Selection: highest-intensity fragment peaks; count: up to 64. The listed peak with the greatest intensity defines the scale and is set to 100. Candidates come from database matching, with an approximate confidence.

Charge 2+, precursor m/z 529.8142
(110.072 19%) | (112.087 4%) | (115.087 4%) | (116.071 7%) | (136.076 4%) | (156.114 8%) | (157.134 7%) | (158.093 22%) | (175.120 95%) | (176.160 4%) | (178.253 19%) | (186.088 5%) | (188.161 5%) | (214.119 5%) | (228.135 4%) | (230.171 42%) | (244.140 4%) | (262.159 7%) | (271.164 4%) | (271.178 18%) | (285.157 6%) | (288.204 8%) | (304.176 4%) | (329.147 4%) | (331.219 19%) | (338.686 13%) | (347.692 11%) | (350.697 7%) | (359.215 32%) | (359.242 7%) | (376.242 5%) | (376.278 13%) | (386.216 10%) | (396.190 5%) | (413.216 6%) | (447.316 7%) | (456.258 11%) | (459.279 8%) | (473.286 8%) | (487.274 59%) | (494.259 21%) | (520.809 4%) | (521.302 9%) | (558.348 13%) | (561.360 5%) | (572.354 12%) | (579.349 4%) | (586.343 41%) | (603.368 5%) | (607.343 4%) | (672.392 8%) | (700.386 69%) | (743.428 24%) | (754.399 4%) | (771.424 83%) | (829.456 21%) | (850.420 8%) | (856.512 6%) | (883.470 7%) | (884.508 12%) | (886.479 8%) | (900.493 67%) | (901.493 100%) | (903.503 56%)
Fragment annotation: 175.120 -> y1 | 771.424 -> b5 | 700.386 -> b4 | 487.274 -> b2 | 230.171 -> whole tag | 586.343 -> b3 | 359.215 -> b1 | 743.428 -> a5 | 158.093 -> y1-17 | 331.219 -> a1 | 271.178 -> y2-17 | 558.348 -> a3 | 572.354 -> y5 | 884.508 -> b6 | 456.258 -> y4-17 | 521.302 -> parent-17^2 | 473.286 -> y4 | 459.279 -> a2 | 288.204 -> y2 | 672.392 -> a4 | 359.242 -> y3 | 856.512 -> a6 | 413.216 -> internal-QVNA | 285.157 -> internal-VNA | 186.088 -> internal-NA | 214.119 -> internal-VN | 520.809 -> parent-18^2 | 754.399 -> b5-17 | 228.135 -> internal-QV | 112.087 -> Imm-R-17
Peptide: [TMT6plex]-EQVNAIR
Confidence: firm
Elemental formula: C42[13C]4H80N13[15N]O14; Share of listed intensity explained: 57%; Bonds covered: 6 of 6; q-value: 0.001; Protein: Flagellar motor switch protein FliM (Dhaf_4143, B8FTQ9); Location: 245-251; Taxon: Desulfitobacterium hafniense; Neutral mass: 1057.614 Da; Residues the ladder does not order: none

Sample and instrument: The sample was prepared from Desulfitobacterium hafniense DCB-2. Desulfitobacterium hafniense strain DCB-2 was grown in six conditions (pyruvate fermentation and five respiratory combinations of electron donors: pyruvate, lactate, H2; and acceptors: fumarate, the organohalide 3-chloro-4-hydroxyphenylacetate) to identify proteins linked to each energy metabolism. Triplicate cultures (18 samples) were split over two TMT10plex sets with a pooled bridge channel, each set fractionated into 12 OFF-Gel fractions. Experimental condition: strain: DCB-2; material: cells; extract: OFF-Gel peptide fraction; fraction: 04. Proteins were subjected to digestion with trypsin. Note that the data were acquired on Orbitrap Fusion Lumos with HCD fragmentation.